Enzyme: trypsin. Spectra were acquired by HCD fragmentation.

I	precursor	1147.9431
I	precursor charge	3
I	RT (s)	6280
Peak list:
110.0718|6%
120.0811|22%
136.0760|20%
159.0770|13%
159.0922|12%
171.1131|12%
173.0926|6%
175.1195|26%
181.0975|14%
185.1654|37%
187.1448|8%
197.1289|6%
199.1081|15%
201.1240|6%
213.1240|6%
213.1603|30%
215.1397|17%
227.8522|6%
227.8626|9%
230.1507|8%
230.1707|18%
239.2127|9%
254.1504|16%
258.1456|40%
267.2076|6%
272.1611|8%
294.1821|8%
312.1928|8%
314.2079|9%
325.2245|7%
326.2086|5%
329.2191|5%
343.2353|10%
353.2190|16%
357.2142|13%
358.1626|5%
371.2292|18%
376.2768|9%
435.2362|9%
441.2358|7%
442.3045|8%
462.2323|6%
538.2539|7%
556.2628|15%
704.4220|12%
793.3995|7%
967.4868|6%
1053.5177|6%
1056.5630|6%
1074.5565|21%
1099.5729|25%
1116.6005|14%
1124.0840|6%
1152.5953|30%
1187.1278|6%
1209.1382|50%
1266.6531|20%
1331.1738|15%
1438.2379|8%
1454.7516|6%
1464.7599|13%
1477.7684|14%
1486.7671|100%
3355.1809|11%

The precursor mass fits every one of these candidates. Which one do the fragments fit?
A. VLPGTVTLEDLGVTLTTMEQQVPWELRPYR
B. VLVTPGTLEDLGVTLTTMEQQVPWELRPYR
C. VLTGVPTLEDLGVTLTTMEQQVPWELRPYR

Candidate C: VLTGVPTLEDLGVTLTTMEQQVPWELRPYR.

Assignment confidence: 0.99
Peak labels:
175.1195 → y1
435.2362 → y3
704.4220 → y5
1116.6005 → y8
967.4868 → y15++
1074.5565 → y17++
1124.0840 → y18++
1152.5953 → y19++
1209.1382 → y20++
1266.6531 → y21++
1331.1738 → y22++
1438.2379 → y24++
1486.7671 → y25++
213.1603 → b2
314.2079 → b3
371.2292 → b4
1099.5729 → y8-NH3
1454.7516 → y11-NH3
1477.7684 → y25-H2O++
353.2190 → b4-H2O
185.1654 → a2
343.2353 → a4
159.0770 → int. TG
171.1131 → int. LG
181.0975 → int. PT-H2O
187.1448 → int. LT-CO
197.1289 → int. VP
199.1081 → int. PT
201.1240 → int. VT
215.1397 → int. LT
254.1504 → int. GVP
258.1456 → int. TGV
272.1611 → int. LTG
294.1821 → int. PTL-H2O
312.1928 → int. PTL
358.1626 → int. LED
441.2358 → int. PTLE
556.2628 → int. PTLED
136.0760 → Y immonium
159.0922 → W immonium